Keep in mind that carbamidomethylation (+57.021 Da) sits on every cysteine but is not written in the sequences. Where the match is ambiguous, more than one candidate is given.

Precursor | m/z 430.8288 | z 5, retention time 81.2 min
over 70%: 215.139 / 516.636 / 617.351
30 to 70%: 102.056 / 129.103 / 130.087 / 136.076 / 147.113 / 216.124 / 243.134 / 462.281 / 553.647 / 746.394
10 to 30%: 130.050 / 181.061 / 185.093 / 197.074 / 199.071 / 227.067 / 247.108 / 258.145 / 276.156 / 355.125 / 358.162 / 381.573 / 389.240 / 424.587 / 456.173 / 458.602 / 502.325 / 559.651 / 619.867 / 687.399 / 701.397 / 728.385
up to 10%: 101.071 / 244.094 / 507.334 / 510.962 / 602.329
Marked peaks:
- 147.113: y1+
- 507.334: y8++
- 381.573: y9+++
- 424.587: y10+++
- 462.281: y11+++
- 516.636: y12+++
- 559.651: y13+++
- 129.103: y1-H2O+
- 130.087: y1-NH3+
- 227.067: b2-H2O+
- 355.125: b3-H2O+
- 456.173: b4-H2O+
- 102.056: a1+
- 101.071: imm Q
- 136.076: imm Y
Match: EDQTEYLEERRVKEVVK
Confidence: 0.90
Other candidates: none
PTMs: none; Calculated monoisotopic mass: 2149.1015 Da; Mass error: +2.8 ppm; Intensity explained: 44%; Precursor neutral mass: 2149.108 Da

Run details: Sample source (organism): Homo sapiens. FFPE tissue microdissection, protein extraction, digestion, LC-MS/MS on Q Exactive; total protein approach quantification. Sample conditions: material: colorectal tissue, microdissected cells (FFPE); clinical group: cancer. Cleaved with trypsin. Fragmentation: HCD.